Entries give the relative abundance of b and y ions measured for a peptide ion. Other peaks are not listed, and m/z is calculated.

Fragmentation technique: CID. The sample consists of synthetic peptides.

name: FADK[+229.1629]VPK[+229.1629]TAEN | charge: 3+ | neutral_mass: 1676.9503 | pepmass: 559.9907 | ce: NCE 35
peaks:
(888.499,100) = y6;(444.753,69) = y6^2+;(708.934,55) = b9^2+;(396.227,47) = y5^2+;(346.202,42) = b4^2+
(790.466,39) = b5;(622.892,35) = b7^2+;(791.446,19) = y5;(494.287,17) = y7^2+;(730.430,17) = y9^2+
(673.416,16) = b8^2+;(773.456,14) = b10^2+;(434.188,13) = y4;(691.398,13) = b4;(219.113,8) = b2
(334.140,8) = b3;(262.103,6) = y2;(672.916,4) = y8^2+;(887.519,3) = b6;(987.567,3) = y7
(333.140,2) = y3;(765.948,2) = y10^2+

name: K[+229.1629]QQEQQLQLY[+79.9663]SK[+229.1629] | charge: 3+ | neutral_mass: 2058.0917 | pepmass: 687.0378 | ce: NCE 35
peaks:
(677.388,100) = b9^2+;(706.337,58) = y3;(620.846,56) = b8^2+;(463.308,51) = y2;(376.276,49) = y1
(819.422,44) = y4;(474.244,39) = y5^2+;(556.817,39) = b7^2+;(798.903,39) = b10^2+;(530.786,32) = y6^2+
(658.844,27) = y8^2+;(1112.626,21) = b7;(842.419,19) = b11^2+;(999.542,16) = b6;(410.214,15) = y4^2+
(743.425,14) = b4;(871.484,13) = b5;(486.324,12) = b2;(594.815,11) = y7^2+;(614.382,10) = b3
(500.275,9) = b6^2+;(947.480,9) = y5;(1060.564,7) = y6;(723.366,6) = y9^2+;(787.395,6) = y10^2+
(1240.685,6) = b8;(353.672,3) = y3^2+;(243.666,2) = b2^2+;(436.245,2) = b5^2+;(851.424,2) = y11^2+

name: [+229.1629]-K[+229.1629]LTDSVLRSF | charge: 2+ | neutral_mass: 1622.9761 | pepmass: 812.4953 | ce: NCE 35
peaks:
(916.587,100) = b4;(708.404,95) = y6;(686.440,32) = b8^2+;(729.956,31) = b9^2+;(587.428,12) = b1
(551.847,10) = b6^2+;(1037.563,10) = y9;(608.389,9) = b7^2+;(700.512,7) = b2;(502.313,6) = b5^2+
(519.285,6) = y9^2+;(621.372,4) = y5;(924.479,4) = y8;(1003.619,4) = b5;(1102.687,4) = b6
(1215.771,4) = b7;(522.303,3) = y4;(409.219,2) = y3;(801.560,2) = b3;(823.431,2) = y7

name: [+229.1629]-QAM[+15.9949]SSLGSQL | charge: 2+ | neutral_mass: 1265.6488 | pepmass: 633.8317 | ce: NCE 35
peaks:
(863.449,100) = b6;(1007.503,43) = b8;(750.365,40) = b5;(920.471,33) = b7;(517.298,23) = y5
(576.301,23) = b3;(404.214,18) = y4;(604.330,17) = y6;(260.160,11) = y2;(663.333,10) = b4
(691.362,9) = y7;(838.398,7) = y8;(358.229,6) = b1;(429.266,6) = b2;(347.193,5) = y3
(909.435,4) = y9

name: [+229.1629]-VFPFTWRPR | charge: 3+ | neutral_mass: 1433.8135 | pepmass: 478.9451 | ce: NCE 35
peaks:
(329.239,100) = b1;(630.858,43) = b8^2+;(720.428,43) = b4;(582.332,41) = b7^2+;(272.172,33) = y2
(553.798,30) = y8^2+;(175.119,17) = y1;(614.352,17) = y4;(715.400,17) = y5;(358.204,15) = y5^2+
(821.476,15) = b5;(307.680,12) = y4^2+;(428.273,11) = y3;(573.360,8) = b3;(431.738,5) = y6^2+
(959.521,5) = y7;(862.468,3) = y6;(480.264,2) = y7^2+;(1007.555,2) = b6;(214.640,1) = y3^2+